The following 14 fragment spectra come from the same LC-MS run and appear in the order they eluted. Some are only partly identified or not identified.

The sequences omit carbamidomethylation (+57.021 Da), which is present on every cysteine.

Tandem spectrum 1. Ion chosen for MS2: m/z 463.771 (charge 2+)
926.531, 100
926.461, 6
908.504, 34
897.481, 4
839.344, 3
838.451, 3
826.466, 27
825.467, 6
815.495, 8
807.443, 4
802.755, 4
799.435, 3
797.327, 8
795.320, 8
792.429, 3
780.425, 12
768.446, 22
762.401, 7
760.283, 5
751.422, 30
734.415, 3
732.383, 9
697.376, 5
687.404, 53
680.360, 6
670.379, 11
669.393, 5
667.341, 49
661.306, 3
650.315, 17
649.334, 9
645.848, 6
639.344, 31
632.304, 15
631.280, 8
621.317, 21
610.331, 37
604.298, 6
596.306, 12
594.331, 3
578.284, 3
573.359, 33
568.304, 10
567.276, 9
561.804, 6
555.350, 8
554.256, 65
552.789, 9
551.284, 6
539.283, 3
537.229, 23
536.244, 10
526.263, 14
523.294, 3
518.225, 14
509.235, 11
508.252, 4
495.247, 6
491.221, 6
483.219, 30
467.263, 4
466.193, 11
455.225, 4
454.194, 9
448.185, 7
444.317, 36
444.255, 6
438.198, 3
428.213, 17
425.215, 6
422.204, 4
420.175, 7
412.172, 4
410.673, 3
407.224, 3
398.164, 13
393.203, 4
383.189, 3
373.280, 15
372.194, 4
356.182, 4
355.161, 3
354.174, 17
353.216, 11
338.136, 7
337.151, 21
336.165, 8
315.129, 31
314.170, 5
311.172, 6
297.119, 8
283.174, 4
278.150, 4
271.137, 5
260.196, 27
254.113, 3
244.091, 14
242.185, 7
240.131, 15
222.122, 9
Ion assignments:
b2-H2O+	222.122
b2+	240.131
y2-H2O+	242.185
y2+	260.196
NEA-H2O internal	297.119
EAI internal	314.170
NEA internal	315.129
b3-H2O+	336.165
b3-NH3+	337.151
b3+	354.174
y3+	373.280
NEAI internal	428.213
y4+	444.317
a4+	455.225
b4-NH3+	466.193
b4+	483.219
a5+	526.263
b5-H2O+	536.244
b5-NH3+	537.229
b5+	554.256
y5-H2O+	555.350
y5+	573.359
a6+	639.344
b6-H2O+	649.334
b6-NH3+	650.315
b6+	667.341
y6-H2O+	669.393
y6-NH3+	670.379
y6+	687.404
b7+	780.425
y7+	815.495
precursor+	926.531
Best hit: (pyro)-EKNEAILK
Conf.: high
Monoisotopic mass: 925.5233 Da
Protein's organism: Caulobacter vibrioides
Measured neutral mass: 925.527 Da
Order not shown by the fragments: none

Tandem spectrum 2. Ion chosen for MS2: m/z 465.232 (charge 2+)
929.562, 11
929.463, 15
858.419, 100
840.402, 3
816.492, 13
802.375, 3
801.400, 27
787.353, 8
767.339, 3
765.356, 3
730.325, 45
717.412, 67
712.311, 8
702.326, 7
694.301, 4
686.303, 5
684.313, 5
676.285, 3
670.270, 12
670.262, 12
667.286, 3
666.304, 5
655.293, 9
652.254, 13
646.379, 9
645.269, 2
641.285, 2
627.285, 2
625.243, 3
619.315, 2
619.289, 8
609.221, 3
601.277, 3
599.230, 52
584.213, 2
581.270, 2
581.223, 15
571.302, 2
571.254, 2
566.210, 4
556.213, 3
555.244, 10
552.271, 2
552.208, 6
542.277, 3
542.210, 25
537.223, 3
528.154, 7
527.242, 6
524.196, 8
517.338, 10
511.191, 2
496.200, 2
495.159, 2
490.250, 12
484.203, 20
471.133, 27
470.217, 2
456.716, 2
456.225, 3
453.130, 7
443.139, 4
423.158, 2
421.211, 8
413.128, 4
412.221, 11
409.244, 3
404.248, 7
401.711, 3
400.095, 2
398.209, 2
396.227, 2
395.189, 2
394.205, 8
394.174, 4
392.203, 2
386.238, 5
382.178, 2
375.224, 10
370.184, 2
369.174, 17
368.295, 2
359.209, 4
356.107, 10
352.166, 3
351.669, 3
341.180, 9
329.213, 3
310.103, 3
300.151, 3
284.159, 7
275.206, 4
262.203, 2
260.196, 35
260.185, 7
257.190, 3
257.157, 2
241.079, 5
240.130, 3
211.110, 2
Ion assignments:
y2+	260.196
y6++	351.669
GVT(-h2o)E internal	369.174
y3+	375.224
y7-H2O++	392.203
T(-h2o)EDD internal	443.139
precursor-H2O++	456.225
precursor-NH3++	456.716
y4+	490.250
a6+	527.242
b6-H2O+	537.223
b6+	555.244
y5-H2O+	601.277
y5+	619.289
b7-H2O+	652.254
b7+	670.270
y6-H2O+	684.313
y6+	702.326
y7+	801.400
y8-H2O+	840.402
y8+	858.419
Best hit: AGVT(-h2o)EDDLK
Conf.: high
Monoisotopic mass: 928.4502 Da
Protein's organism: Caulobacter vibrioides
Measured neutral mass: 928.449 Da
Order not shown by the fragments: L8-K9

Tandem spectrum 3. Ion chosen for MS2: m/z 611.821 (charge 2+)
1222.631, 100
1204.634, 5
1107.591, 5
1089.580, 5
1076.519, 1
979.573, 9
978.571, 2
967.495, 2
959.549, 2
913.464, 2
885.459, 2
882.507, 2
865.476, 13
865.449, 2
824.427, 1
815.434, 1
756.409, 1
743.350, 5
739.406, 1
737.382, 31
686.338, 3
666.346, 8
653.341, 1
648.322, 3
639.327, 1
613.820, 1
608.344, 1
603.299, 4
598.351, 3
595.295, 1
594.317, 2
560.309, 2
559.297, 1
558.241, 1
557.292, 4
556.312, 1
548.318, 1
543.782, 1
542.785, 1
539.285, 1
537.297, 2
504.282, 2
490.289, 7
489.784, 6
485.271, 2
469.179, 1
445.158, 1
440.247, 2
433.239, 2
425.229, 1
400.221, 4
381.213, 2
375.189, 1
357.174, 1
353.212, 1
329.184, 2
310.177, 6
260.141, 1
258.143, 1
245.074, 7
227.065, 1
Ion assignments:
b2-H2O+	227.065
b2+	245.074
y2+	310.177
KAE internal	329.184
AEGV internal	357.174
y3+	381.213
y8++	433.239
y9++	489.784
y5+	537.297
b5-H2O+	539.285
b5+	557.292
precursor-NH3++	603.299
y6+	666.346
b6+	686.338
y7+	737.382
b7+	743.350
b8-H2O+	824.427
y8+	865.476
b9+	913.464
y9+	978.571
b10+	1076.519
y10-H2O+	1089.580
y10+	1107.591
precursor+	1222.631
Best hit: DELKAEGVAYK
Conf.: very high
Monoisotopic mass: 1221.6241 Da
Protein's organism: Caulobacter vibrioides
Measured neutral mass: 1221.627 Da
Order not shown by the fragments: none

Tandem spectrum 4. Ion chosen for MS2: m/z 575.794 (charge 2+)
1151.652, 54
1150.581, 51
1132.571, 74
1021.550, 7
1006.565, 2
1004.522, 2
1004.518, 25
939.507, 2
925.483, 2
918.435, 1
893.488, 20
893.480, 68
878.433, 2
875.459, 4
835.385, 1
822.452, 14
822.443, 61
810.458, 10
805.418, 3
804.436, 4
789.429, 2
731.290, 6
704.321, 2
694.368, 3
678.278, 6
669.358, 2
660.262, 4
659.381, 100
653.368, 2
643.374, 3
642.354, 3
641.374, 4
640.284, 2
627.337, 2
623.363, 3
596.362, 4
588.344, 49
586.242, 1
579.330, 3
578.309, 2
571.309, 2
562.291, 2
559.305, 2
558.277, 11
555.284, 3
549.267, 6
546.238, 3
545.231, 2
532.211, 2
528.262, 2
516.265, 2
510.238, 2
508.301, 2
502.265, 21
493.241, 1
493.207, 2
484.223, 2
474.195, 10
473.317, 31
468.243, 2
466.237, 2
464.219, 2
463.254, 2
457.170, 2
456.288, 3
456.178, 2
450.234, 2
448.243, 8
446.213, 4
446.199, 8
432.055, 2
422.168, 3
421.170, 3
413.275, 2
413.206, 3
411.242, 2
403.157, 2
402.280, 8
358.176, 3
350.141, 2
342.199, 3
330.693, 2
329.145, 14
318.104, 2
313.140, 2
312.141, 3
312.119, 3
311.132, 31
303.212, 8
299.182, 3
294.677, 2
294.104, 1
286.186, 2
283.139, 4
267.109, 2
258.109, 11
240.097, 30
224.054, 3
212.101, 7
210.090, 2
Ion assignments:
b2-H2O+	240.097
b2+	258.109
y2-NH3+	286.186
y5++	294.677
y2+	303.212
b3-H2O+	311.132
b3-NH3+	312.119
b3+	329.145
y3+	402.280
AYAD internal	421.170
y4-NH3+	456.288
y4+	473.317
b4-H2O+	474.195
y9-H2O++	502.265
b5-H2O+	545.231
y5-NH3+	571.309
y5+	588.344
y6-H2O+	641.374
y6-NH3+	642.354
y6+	659.381
b6-H2O+	660.262
b6+	678.278
b7-H2O+	731.290
y7-H2O+	804.436
y7-NH3+	805.418
y7+	822.443
y8-H2O+	875.459
y8+	893.480
y9-NH3+	1004.518
y9+	1021.550
precursor+	1150.581
Best hit: EQAYADAVKR
Conf.: very high
Monoisotopic mass: 1149.5778 Da
Protein's organism: Caulobacter vibrioides
Measured neutral mass: 1149.573 Da
Order not shown by the fragments: K9-R10

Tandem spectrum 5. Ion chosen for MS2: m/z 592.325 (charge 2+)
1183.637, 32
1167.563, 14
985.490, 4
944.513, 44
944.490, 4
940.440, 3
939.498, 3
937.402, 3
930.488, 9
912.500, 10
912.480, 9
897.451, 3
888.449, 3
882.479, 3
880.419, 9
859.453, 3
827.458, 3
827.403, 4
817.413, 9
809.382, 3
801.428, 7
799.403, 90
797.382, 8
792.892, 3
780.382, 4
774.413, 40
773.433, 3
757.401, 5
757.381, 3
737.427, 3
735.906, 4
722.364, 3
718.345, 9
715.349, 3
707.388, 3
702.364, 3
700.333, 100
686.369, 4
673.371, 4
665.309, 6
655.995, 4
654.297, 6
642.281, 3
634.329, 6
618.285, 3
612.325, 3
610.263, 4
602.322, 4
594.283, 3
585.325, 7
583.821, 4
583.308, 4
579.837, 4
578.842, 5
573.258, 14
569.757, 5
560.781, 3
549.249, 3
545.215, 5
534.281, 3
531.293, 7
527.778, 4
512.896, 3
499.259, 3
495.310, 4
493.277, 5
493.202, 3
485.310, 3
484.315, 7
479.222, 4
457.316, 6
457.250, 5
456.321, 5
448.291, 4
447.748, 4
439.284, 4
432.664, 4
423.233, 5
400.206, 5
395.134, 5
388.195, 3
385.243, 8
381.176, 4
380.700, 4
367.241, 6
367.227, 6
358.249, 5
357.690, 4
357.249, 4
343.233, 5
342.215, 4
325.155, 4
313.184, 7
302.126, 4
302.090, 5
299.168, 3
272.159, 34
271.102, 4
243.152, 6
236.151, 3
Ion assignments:
b3+	272.159
a4+	357.249
b4-H2O+	367.227
b4+	385.243
y9++	400.206
y10-H2O++	447.748
b5+	484.315
y5+	499.259
precursor-H2O++	583.308
precursor-NH3++	583.821
y8+	700.333
y9+	799.403
y10+	912.500
precursor+	1183.637
Best hit: TGLIVGSGGPST(-h2o)R
Conf.: very low
Also possible: TGLIVGSGGPS(-h2o)TR (very low)
The fragments leave the site open.
Measured neutral mass: 1182.635 Da

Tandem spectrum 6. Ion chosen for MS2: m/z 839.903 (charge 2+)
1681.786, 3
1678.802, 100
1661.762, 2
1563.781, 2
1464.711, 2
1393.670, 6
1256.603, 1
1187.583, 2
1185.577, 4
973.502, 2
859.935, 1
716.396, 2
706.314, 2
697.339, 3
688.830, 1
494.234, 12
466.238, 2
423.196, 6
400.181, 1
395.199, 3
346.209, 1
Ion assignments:
y3+	346.209
AEAQ internal	400.181
b4+	423.196
a5+	466.238
b5+	494.234
y14-NH3++	688.830
y14++	697.339
b7+	706.314
y7+	716.396
y10+	973.502
y12+	1185.577
y13+	1256.603
y14+	1393.670
y15+	1464.711
y16+	1563.781
precursor+	1678.802
Best hit: DVAHAPDGEAGLAEAQK
Conf.: very high
Monoisotopic mass: 1677.7958 Da
Protein's organism: Caulobacter vibrioides
Measured neutral mass: 1677.791 Da
Order not shown by the fragments: P6-D7, G8-A10, G11-E14, A15-K17

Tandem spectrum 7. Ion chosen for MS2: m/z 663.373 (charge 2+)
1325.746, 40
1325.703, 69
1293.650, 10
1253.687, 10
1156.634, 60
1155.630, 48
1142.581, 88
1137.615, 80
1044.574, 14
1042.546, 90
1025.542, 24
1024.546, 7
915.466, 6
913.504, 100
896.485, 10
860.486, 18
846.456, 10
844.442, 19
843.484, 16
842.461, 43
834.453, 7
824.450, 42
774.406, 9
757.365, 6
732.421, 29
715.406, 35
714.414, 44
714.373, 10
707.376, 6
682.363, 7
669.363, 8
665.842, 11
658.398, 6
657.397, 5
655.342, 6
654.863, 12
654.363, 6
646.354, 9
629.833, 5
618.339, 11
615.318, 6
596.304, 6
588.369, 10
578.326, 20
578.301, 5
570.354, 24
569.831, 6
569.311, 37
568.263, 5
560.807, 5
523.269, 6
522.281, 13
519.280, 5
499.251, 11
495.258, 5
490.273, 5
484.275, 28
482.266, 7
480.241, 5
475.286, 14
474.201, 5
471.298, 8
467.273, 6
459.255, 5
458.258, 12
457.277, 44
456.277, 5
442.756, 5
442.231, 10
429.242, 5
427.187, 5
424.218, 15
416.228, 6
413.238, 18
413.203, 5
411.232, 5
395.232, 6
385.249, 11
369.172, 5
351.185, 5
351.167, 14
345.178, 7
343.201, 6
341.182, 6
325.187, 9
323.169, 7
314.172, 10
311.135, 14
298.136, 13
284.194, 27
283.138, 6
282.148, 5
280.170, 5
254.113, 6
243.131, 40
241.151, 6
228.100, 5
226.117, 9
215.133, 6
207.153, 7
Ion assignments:
LE internal	243.131
b3+	284.194
LEA internal	314.172
y3-NH3+	345.178
b4-H2O+	395.232
b4+	413.238
LEAQ internal	442.231
a5+	456.277
y4-H2O+	457.277
y4-NH3+	458.258
y4+	475.286
b5+	484.275
y11-H2O++	569.311
y5-H2O+	570.354
y11++	578.326
y5+	588.369
precursor-H2O++	654.363
precursor-NH3++	654.863
y6+	657.397
b7+	669.363
y7+	714.414
y8-H2O+	824.450
y8+	842.461
y9-NH3+	896.485
y9+	913.504
y10-H2O+	1024.546
y10+	1042.546
y11-H2O+	1137.615
y11+	1155.630
y11+ iso1	1156.634
Best hit: AVLEAQGS(-h2o)ILTNK
Conf.: moderate
Measured neutral mass: 1324.731 Da

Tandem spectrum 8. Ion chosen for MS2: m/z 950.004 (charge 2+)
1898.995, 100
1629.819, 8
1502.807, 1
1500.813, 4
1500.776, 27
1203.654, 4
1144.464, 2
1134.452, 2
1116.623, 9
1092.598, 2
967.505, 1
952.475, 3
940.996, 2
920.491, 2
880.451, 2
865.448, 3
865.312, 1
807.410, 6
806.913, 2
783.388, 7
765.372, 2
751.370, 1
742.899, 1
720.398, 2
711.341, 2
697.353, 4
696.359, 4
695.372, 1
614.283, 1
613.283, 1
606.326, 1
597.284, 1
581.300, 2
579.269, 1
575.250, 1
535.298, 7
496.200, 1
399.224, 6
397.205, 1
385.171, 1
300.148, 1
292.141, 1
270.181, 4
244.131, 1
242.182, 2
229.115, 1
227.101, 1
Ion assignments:
a3+	242.182
b3+	270.181
GPH internal	292.141
PEAS internal	385.171
AVEP internal	397.205
b4+	399.224
y5+	535.298
y6+	606.326
b7+	696.359
b8-H2O+	765.372
b8+	783.388
y17-NH3++	806.913
y9+	807.410
b9+	880.451
y10+	920.491
precursor-H2O++	940.996
b11+	1092.598
y12+	1116.623
y13+	1203.654
y16+	1500.776
y17+	1629.819
precursor+	1898.995
Best hit: VAVEPEASPVLSGGAPGPHK
Conf.: high
Monoisotopic mass: 1897.9898 Da
Protein's organism: Caulobacter vibrioides
Measured neutral mass: 1897.993 Da
Order not shown by the fragments: V1-V3, P5-A7, S12-G14, P16-K20

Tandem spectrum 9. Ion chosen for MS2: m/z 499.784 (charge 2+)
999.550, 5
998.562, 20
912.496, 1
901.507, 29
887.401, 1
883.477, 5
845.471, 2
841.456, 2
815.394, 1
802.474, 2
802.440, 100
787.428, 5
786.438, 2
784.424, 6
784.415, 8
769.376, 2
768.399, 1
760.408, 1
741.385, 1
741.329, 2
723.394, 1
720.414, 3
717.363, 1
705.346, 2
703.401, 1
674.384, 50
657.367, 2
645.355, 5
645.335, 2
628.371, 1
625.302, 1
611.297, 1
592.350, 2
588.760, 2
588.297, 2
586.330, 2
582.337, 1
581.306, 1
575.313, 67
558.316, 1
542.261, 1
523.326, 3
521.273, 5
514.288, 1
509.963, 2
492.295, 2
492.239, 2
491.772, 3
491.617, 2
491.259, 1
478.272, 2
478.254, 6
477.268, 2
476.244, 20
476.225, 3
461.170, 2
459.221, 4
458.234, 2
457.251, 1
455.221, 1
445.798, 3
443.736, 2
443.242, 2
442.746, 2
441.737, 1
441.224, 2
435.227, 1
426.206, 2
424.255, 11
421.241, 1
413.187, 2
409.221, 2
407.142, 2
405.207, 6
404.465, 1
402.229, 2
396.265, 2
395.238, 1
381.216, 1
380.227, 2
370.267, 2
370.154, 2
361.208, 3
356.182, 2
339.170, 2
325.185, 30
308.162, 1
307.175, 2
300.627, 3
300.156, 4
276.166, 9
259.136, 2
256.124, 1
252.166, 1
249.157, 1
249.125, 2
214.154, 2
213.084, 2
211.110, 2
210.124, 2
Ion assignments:
y2-NH3+	259.136
y2+	276.166
VAE internal	300.156
b3-H2O+	307.175
b3-NH3+	308.162
b3+	325.185
y3+	405.207
b4+	424.255
y8-NH3++	442.746
y4-H2O+	458.234
y4-NH3+	459.221
y4+	476.244
b5+	523.326
y5+	575.313
y6+	674.384
b7+	723.394
y7-H2O+	784.424
y7+	802.440
y8+	901.507
precursor+	998.562
Best hit: PVQVVAETR
Conf.: very high
Monoisotopic mass: 997.5556 Da
Protein's organism: Caulobacter vibrioides
Measured neutral mass: 997.553 Da
Order not shown by the fragments: T8-R9

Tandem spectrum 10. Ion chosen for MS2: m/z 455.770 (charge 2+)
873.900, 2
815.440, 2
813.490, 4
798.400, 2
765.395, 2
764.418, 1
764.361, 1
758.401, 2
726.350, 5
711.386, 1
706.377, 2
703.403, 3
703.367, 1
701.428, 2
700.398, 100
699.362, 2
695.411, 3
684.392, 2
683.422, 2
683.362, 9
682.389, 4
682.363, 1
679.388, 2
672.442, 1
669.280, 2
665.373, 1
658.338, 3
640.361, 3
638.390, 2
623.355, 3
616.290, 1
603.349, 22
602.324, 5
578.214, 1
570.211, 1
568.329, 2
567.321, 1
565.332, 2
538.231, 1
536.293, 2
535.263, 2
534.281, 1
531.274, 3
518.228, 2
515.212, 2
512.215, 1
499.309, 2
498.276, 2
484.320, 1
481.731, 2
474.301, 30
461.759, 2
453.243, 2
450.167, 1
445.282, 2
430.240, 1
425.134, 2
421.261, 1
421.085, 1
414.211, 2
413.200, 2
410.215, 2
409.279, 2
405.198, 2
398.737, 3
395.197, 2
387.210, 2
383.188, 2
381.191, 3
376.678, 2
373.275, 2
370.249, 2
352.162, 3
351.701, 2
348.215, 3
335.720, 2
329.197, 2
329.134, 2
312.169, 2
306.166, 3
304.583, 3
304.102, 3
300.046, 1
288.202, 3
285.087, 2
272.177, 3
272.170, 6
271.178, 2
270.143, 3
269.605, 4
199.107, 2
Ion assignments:
y2-NH3+	271.178
y2+	288.202
y3-NH3+	370.249
y7-NH3++	398.737
PESV internal	413.200
y4+	474.301
y5+	603.349
y6-H2O+	682.389
y6-NH3+	683.362
y6+	700.398
y7+	813.490
Best hit: PLPESVLR
Conf.: very high
Monoisotopic mass: 909.5284 Da
Protein's organism: Caulobacter vibrioides
Measured neutral mass: 909.525 Da
Order not shown by the fragments: S5-V6, L7-R8

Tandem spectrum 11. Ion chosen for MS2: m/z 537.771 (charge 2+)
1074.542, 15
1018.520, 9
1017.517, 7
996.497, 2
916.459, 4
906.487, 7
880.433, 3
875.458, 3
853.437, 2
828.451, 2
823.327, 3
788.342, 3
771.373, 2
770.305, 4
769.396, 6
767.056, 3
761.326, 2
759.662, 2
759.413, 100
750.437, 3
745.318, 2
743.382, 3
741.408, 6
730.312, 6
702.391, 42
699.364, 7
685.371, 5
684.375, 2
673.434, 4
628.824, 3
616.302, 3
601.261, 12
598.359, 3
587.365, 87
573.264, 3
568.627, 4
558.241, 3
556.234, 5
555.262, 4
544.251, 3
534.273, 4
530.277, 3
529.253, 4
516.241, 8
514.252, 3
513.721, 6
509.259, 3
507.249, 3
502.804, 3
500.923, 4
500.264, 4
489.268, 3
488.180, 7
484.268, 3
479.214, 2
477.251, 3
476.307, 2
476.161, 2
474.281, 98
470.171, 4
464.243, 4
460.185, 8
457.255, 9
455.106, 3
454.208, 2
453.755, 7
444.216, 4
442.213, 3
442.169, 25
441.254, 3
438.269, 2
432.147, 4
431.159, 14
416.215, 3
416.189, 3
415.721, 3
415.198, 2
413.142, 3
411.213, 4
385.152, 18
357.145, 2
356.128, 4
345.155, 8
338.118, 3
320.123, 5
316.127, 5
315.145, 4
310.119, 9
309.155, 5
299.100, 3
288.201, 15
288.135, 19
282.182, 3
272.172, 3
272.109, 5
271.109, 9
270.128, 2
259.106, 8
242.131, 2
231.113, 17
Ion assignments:
Q(-nh3)F-CO internal	231.113
Q(-nh3)F internal	259.106
a3+	288.135
y2+	288.201
b3-NH3+	299.100
b3+	316.127
FGD internal	320.123
b4-NH3+	356.128
DIW internal	415.198
y3-NH3+	457.255
a5+	460.185
b5-H2O+	470.171
y3+	474.281
b5+	488.180
y8++	509.259
precursor-NH3++	529.253
a6+	573.264
y4+	587.365
b6+	601.261
y5-H2O+	684.375
y5-NH3+	685.371
y5+	702.391
y6-H2O+	741.408
y6+	759.413
b7-NH3+	770.305
y7+	906.487
y8+	1017.517
y8+ iso1	1018.520
Best hit: GQ(-nh3)FGDIWLR
Conf.: moderate
Measured neutral mass: 1073.527 Da

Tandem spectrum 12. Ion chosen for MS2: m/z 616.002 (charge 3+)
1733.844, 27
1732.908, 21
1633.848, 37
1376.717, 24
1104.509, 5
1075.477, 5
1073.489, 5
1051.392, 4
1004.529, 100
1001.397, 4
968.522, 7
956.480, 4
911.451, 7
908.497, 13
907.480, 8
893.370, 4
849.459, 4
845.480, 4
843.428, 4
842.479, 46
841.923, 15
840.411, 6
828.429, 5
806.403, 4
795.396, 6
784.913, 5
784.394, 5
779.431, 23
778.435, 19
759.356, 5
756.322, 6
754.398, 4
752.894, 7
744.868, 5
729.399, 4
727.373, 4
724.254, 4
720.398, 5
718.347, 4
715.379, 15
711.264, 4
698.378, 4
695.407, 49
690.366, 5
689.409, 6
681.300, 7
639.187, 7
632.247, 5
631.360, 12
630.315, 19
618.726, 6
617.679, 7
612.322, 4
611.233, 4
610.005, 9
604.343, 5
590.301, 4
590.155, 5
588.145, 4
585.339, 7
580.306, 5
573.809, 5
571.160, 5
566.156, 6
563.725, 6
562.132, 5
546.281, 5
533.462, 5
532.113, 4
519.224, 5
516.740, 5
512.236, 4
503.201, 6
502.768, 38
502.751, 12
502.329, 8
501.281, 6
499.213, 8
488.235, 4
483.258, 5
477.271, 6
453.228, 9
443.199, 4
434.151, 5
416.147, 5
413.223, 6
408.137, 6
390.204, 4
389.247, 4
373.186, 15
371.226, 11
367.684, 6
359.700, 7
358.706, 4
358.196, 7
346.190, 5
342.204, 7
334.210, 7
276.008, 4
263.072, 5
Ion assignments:
b3+	342.204
y3-H2O+	371.226
PGAF internal	373.186
FEI internal	390.204
b8-NH3++	413.223
y4+	502.329
y8++	502.768
precursor-H2O+++	610.005
y5+	631.360
b7+	695.407
b13++	729.399
y13++	752.894
y6+	778.435
b14-H2O++	784.913
b15-NH3++	841.923
b8+	842.479
y7+	907.480
y8+	1004.529
y12+	1376.717
y14+	1633.848
y15+	1732.908
Best hit: LVEKPGAFPEFEIELK
Conf.: very high
Monoisotopic mass: 1844.9924 Da
Protein's organism: Caulobacter vibrioides
Measured neutral mass: 1844.984 Da
Order not shown by the fragments: P5-A7, E14-K16

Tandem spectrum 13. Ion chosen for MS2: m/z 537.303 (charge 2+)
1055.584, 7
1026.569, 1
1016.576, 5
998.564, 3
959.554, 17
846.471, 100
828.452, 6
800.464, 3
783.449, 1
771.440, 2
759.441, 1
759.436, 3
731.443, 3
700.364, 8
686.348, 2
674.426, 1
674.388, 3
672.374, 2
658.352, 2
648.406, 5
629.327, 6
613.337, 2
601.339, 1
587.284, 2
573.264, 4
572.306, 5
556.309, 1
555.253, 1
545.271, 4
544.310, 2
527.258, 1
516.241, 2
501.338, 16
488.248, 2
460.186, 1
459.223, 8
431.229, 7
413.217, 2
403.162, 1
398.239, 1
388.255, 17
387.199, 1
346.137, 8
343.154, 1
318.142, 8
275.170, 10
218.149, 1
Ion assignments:
y2+	218.149
y3+	275.170
DT(-h2o)F internal	346.137
y4+	388.255
LDT(-h2o)F internal	459.223
y5+	501.338
a6+	545.271
b6-H2O+	555.253
b6+	573.264
y6+	648.406
a7+	658.352
b7+	686.348
y7+	731.443
y8-H2O+	828.452
y8+	846.471
y9+	959.554
y10-H2O+	998.564
y10+	1016.576
Best hit: GGLDT(-h2o)FLLGAK
Conf.: high
Monoisotopic mass: 1072.5917 Da
Protein's organism: Caulobacter vibrioides
Measured neutral mass: 1072.591 Da
Order not shown by the fragments: A10-K11

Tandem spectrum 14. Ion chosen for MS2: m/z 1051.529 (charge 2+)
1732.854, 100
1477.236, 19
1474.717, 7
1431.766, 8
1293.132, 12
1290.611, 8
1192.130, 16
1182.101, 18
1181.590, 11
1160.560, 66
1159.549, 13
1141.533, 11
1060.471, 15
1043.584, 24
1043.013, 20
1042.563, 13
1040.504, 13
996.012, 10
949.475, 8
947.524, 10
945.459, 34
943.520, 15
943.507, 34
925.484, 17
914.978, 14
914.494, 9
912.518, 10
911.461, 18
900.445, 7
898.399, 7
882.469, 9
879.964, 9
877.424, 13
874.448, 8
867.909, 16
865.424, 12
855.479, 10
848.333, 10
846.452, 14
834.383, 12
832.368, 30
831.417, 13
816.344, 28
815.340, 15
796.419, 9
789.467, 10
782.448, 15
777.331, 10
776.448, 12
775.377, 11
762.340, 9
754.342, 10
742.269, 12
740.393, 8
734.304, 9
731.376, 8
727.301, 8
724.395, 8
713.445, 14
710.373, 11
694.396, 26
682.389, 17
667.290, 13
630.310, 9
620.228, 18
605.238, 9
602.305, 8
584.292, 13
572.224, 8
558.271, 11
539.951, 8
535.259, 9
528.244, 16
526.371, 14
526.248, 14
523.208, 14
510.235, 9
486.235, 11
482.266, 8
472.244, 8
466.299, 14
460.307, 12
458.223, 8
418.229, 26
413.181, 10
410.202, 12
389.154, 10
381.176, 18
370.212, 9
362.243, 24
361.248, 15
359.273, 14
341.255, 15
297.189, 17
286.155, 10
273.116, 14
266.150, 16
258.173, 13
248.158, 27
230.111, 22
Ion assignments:
y2+	248.158
y3+	361.248
y4+	460.307
b5+	605.238
y13-H2O++	740.393
b7-NH3+	815.340
b7+	832.368
y7+	846.452
y8-H2O+	925.484
y8+	943.507
b8+	945.459
y9+	1042.563
precursor-NH3++	1043.013
b9+	1060.471
b10-H2O+	1141.533
b10+	1159.549
Best hit: VNMMEQVLDVPQ(deam)QEVITK
Conf.: low
Also possible: VNMMEQVLDVPQQ(deam)EVITK (low)
The fragments leave the site open.
Protein's organism: Caulobacter vibrioides
Measured neutral mass: 2101.043 Da

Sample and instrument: The analysed material came from Caulobacter vibrioides NA1000. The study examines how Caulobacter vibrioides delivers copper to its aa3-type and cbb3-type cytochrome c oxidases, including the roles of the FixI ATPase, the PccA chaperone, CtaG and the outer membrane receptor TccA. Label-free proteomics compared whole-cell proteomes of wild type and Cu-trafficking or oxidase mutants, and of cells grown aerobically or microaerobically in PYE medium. The sample: strain: NA1000; material: whole cells. Digestion: trypsin. Data were collected on timsTOF Pro.